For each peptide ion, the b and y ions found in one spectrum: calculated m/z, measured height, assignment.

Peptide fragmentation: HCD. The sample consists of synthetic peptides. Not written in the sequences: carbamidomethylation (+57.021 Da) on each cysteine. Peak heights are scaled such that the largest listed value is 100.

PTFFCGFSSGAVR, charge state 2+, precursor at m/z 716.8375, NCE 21
- (175.119 | 20) y1
- (199.108 | 43) b2
- (274.187 | 3) y2
- (345.224 | 3) y3
- (346.176 | 34) b3
- (402.246 | 12) y4
- (470.719 | 4) y9²⁺
- (489.278 | 15) y5
- (493.245 | 36) b4
- (544.253 | 5) y10²⁺
- (576.310 | 41) y6
- (617.787 | 43) y11²⁺
- (653.275 | 33) b5
- (668.311 | 21) y12²⁺
- (710.297 | 10) b6
- (723.378 | 17) y7
- (780.400 | 94) y8
- (857.365 | 20) b7
- (940.431 | 100) y9
- (944.397 | 8) b8
- (1031.429 | 3) b9
- (1087.499 | 70) y10
- (1159.488 | 3) b11
- (1234.567 | 61) y11
- (1258.556 | 11) b12
- (1335.615 | 13) y12

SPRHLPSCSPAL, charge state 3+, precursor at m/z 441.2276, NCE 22
- (132.102 | 26) y1
- (185.092 | 1) b2
- (203.139 | 1) y2
- (300.192 | 2) y3
- (388.214 | 1) b7²⁺
- (468.229 | 3) b8²⁺
- (478.252 | 1) b4
- (511.745 | 48) b9²⁺
- (560.272 | 6) b10²⁺
- (591.336 | 7) b5
- (595.790 | 100) b11²⁺
- (775.421 | 1) b7
- (935.452 | 1) b8
- (1022.484 | 1) b9

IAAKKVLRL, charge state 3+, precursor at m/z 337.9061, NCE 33
- (132.102 | 1) y1
- (185.128 | 4) b2
- (256.166 | 1) b3
- (288.203 | 16) y2
- (306.216 | 5) b6²⁺
- (314.729 | 5) y5²⁺
- (378.776 | 25) y6²⁺
- (384.261 | 8) b4
- (401.287 | 31) y3
- (414.295 | 17) y7²⁺
- (440.808 | 1) b8²⁺
- (449.813 | 27) y8²⁺
- (500.355 | 77) y4
- (611.424 | 9) b6
- (628.450 | 100) y5
- (756.545 | 16) y6
- (827.583 | 3) y7

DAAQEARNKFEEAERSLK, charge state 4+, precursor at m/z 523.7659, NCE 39
- (147.113 | 35) y1
- (187.071 | 100) b2
- (252.169 | 4) y4²⁺
- (258.108 | 21) b3
- (260.197 | 6) y2
- (347.229 | 7) y3
- (352.208 | 9) y6²⁺
- (416.730 | 7) y7²⁺
- (481.251 | 12) y8²⁺
- (502.939 | 3) y12³⁺
- (503.330 | 15) y4
- (526.618 | 18) y13³⁺
- (554.785 | 16) y9²⁺
- (569.632 | 30) y14³⁺
- (612.318 | 25) y15³⁺
- (632.373 | 21) y5
- (635.997 | 61) y16³⁺
- (659.676 | 7) y17³⁺
- (675.854 | 5) y11²⁺
- (703.410 | 56) y6
- (753.905 | 7) y12²⁺
- (789.423 | 27) y13²⁺
- (832.452 | 66) y7
- (853.945 | 62) y14²⁺
- (917.974 | 7) y15²⁺
- (961.495 | 54) y8
- (1108.563 | 17) y9

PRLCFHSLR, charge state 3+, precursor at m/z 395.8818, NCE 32
- (175.119 | 75) y1
- (254.161 | 27) b2
- (256.651 | 24) y4²⁺
- (264.142 | 9) b4²⁺
- (288.203 | 14) y2
- (367.245 | 9) b3
- (375.235 | 100) y3
- (406.205 | 5) b6²⁺
- (410.200 | 3) y6²⁺
- (449.721 | 3) b7²⁺
- (506.263 | 3) b8²⁺
- (512.294 | 49) y4
- (527.276 | 40) b4
- (544.793 | 6) y8²⁺
- (659.362 | 11) y5
- (674.344 | 21) b5

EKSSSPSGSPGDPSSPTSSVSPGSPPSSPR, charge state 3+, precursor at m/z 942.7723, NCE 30
- (175.119 | 1) y1
- (258.145 | 2) b2
- (272.172 | 5) y2
- (320.674 | 21) y6²⁺
- (345.177 | 3) b3
- (359.204 | 2) y3
- (441.227 | 18) y9²⁺
- (446.236 | 2) y4
- (484.743 | 8) y10²⁺
- (501.230 | 5) b11²⁺
- (519.241 | 4) b5
- (543.289 | 10) y5
- (616.294 | 1) b6
- (640.341 | 51) y6
- (694.302 | 2) b15²⁺
- (703.326 | 3) b7
- (720.360 | 8) y15²⁺
- (727.373 | 8) y7
- (742.829 | 1) b16²⁺
- (760.347 | 3) b8
- (763.876 | 1) y16²⁺
- (784.395 | 14) y8
- (793.352 | 4) b17²⁺
- (836.868 | 2) b18²⁺
- (847.379 | 17) b9
- (855.918 | 6) y18²⁺
- (880.384 | 1) b19²⁺
- (881.448 | 100) y9
- (968.480 | 86) y10
- (973.435 | 3) b21²⁺
- (990.469 | 7) y21²⁺
- (1001.453 | 2) b11
- (1067.548 | 13) y11
- (1116.480 | 27) b12
- (1154.580 | 10) y12
- (1241.612 | 8) y13
- (1300.565 | 5) b14
- (1342.660 | 4) y14
- (1387.597 | 13) b15
- (1439.713 | 8) y15
- (1526.745 | 1) y16
- (1858.830 | 1) b20

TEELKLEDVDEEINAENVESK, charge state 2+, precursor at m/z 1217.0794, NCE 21
- (234.145 | 35) y2
- (360.140 | 24) b3
- (363.187 | 34) y3
- (462.256 | 14) y4
- (473.224 | 33) b4
- (576.299 | 41) y5
- (601.319 | 34) b5
- (705.341 | 27) y6
- (714.403 | 59) b6
- (776.378 | 30) y7
- (843.446 | 59) b7
- (890.421 | 72) y8
- (958.473 | 100) b8
- (980.971 | 28) y17²⁺
- (1003.505 | 42) y9
- (1035.989 | 17) b18²⁺
- (1037.513 | 57) y18²⁺
- (1057.541 | 59) b9
- (1100.511 | 30) b19²⁺
- (1102.034 | 41) y19²⁺
- (1132.548 | 36) y10
- (1144.027 | 14) b20²⁺
- (1172.568 | 88) b10
- (1261.591 | 61) y11
- (1301.611 | 26) b11
- (1376.618 | 62) y12
- (1430.653 | 21) b12
- (1475.686 | 57) y13
- (1543.737 | 35) b13
- (1590.713 | 42) y14
- (1657.780 | 15) b14
- (1719.755 | 44) y15
- (1832.840 | 36) y16
- (1857.860 | 24) b16

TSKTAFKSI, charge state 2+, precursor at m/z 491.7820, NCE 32
- (132.102 | 30) y1
- (189.087 | 30) b2
- (219.134 | 100) y2
- (317.182 | 18) b3
- (347.229 | 38) y3
- (382.719 | 7) b7²⁺
- (397.742 | 46) y7²⁺
- (418.230 | 23) b4
- (426.235 | 45) b8²⁺
- (441.258 | 28) y8²⁺
- (489.267 | 22) b5
- (494.297 | 26) y4
- (565.334 | 29) y5
- (636.335 | 47) b6
- (666.382 | 75) y6
- (764.430 | 31) b7
- (794.477 | 41) y7
- (851.462 | 8) b8
- (881.509 | 9) y8

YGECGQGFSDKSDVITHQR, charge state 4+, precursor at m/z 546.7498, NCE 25
- (147.417 | 3) y3³⁺
- (175.119 | 3) y1
- (220.622 | 3) y3²⁺
- (221.092 | 34) b2
- (271.146 | 9) y4²⁺
- (303.178 | 9) y2
- (327.688 | 7) y5²⁺
- (350.135 | 18) b3
- (377.222 | 17) y6²⁺
- (429.221 | 4) y11³⁺
- (440.236 | 18) y3
- (478.244 | 7) y12³⁺
- (478.251 | 7) y8²⁺
- (497.251 | 16) y13³⁺
- (510.165 | 6) b4
- (539.938 | 6) y14³⁺
- (541.284 | 42) y4
- (542.299 | 15) y9²⁺
- (558.945 | 41) y15³⁺
- (599.812 | 4) y10²⁺
- (612.288 | 72) y16³⁺
- (643.328 | 27) y11²⁺
- (654.368 | 11) y5
- (655.302 | 27) y17³⁺
- (674.310 | 100) y18³⁺
- (716.278 | 14) b13²⁺
- (716.863 | 10) y12²⁺
- (745.373 | 41) y13²⁺
- (752.267 | 3) b7
- (753.437 | 3) y6
- (765.812 | 12) b14²⁺
- (809.403 | 3) y14²⁺
- (837.913 | 20) y15²⁺
- (899.335 | 2) b8
- (917.929 | 14) y16²⁺
- (955.496 | 4) y8
- (1101.394 | 2) b10

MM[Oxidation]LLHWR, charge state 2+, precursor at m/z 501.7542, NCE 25
- (175.119 | 13) y1
- (279.083 | 53) b2
- (361.198 | 33) y2
- (362.716 | 12) y5²⁺
- (392.167 | 34) b3
- (436.234 | 50) y6²⁺
- (498.257 | 64) y3
- (505.251 | 7) b4
- (611.341 | 47) y4
- (642.310 | 14) b5
- (724.425 | 100) y5
- (828.390 | 6) b6
- (871.461 | 16) y6